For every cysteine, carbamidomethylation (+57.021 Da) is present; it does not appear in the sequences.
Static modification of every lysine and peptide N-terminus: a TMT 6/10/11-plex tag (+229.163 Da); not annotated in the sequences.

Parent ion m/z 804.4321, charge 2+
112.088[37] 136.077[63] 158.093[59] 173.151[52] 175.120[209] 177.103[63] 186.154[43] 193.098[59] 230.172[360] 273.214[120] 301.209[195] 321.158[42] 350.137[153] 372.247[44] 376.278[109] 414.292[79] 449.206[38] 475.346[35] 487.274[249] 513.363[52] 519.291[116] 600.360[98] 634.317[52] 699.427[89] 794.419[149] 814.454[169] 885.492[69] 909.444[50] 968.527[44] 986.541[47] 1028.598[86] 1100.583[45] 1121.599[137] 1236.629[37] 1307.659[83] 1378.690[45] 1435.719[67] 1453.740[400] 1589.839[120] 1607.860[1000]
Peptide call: AADLVDATNVAYR
Confidence: 0.99
Mods: only the fixed ones | Molecular formula: C67[13C]4H115N18[15N]O23 | Explained intensity: 68% | Bond coverage: 10 of 12 | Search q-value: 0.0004 | Source protein: Pilus assembly protein PilY (pilY1, Q0KEK2) | Residues: 934-946 | Protein's organism: Cupriavidus necator | Precursor neutral mass: 1606.850 Da
Fragment matches: 1607.860 parent, 230.172 cleaved tag, 487.274 b3, 175.120 y1, 301.209 b1, 814.454 b6, 794.419 y7, 1121.599 y10, 273.214 a1, 600.360 b4, 699.427 b5, 1307.659 y12, 885.492 b7, 136.077 Imm-Y, 158.093 y1-NH3, 909.444 y8, 986.541 b8, 1100.583 b9, 372.247 b2, 968.527 b8-H2O, 321.158 y2-NH3, 112.088 Imm-R-NH3, 1236.629 y11

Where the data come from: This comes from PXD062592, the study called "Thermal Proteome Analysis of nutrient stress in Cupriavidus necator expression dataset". Sample: Cupriavidus necator H16. The sample: strain: H16; material: cells. The proteins underwent trypsin digestion. Acquisition was done on Q Exactive. The peak lists were processed by MaxQuant, which moves fragments of known charge to their 1+ m/z.